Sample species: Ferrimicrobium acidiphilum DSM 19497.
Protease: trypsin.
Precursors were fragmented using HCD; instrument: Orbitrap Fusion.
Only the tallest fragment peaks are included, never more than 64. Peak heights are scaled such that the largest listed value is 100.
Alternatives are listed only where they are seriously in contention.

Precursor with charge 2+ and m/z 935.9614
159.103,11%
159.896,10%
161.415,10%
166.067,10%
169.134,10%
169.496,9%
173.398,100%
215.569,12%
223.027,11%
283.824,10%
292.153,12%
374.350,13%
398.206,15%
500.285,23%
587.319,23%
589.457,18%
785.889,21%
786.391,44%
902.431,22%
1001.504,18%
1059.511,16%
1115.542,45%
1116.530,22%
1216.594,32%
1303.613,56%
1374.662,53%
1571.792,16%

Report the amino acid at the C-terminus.
Lysine, written K.

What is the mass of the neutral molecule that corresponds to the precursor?
M = (m/z − 1.00728) × 2 = 1869.908 Da.

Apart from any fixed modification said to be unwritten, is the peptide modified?
The answer is no.

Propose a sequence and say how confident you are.
VSNPVASTGGVDAESPANAK
Probability: 0.99
Other contenders: none

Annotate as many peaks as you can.
y5 (500.285), y6 (587.319), y9 (902.431), y10 (1001.504), y12 (1115.542), y13 (1216.594), y14 (1303.613), y15 (1374.662), y17^2+ (785.889), b4 (398.206)

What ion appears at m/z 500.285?
What appears at m/z 500.285 is y5, namely the last 5 residues (PANAK), charge 1+.

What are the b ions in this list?
b4.